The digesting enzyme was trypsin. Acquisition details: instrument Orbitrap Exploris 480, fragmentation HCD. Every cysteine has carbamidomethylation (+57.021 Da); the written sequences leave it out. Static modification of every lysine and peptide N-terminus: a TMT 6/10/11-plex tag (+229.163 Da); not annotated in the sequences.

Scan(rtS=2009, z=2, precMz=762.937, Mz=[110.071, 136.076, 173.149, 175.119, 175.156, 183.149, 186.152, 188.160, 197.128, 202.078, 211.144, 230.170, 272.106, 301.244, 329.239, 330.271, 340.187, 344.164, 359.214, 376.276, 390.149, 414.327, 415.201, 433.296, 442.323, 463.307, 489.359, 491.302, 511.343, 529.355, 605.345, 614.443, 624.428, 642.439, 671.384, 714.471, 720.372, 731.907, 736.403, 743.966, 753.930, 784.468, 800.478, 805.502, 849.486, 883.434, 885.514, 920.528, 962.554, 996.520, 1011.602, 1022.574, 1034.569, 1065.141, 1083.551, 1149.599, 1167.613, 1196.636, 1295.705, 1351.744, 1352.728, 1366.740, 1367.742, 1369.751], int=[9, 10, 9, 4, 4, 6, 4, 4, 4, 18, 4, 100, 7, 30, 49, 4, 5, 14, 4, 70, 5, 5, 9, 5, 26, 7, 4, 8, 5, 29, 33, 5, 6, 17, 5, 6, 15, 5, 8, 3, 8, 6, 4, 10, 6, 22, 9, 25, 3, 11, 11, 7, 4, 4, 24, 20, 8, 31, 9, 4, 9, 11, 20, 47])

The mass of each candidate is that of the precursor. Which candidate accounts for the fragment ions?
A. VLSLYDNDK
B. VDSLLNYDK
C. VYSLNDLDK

Candidate A.

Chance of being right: 0.99
Ion assignments:
| m/z | ion |
|---|---|
| 136.076 | immonium Y |
| 230.170 | cleaved tag |
| 301.244 | a1 |
| 329.239 | b1 |
| 376.276 | y1 |
| 414.327 | a2 |
| 442.323 | b2 |
| 491.302 | y2 |
| 511.343 | b3-H2O |
| 529.355 | b3 |
| 605.345 | y3 |
| 614.443 | a4 |
| 624.428 | b4-H2O |
| 642.439 | b4 |
| 720.372 | y4 |
| 753.930 | p-H2O++ |
| 805.502 | b5 |
| 883.434 | y5 |
| 920.528 | b6 |
| 996.520 | y6 |
| 1034.569 | b7 |
| 1083.551 | y7 |
| 1149.599 | b8 |
| 1196.636 | y8 |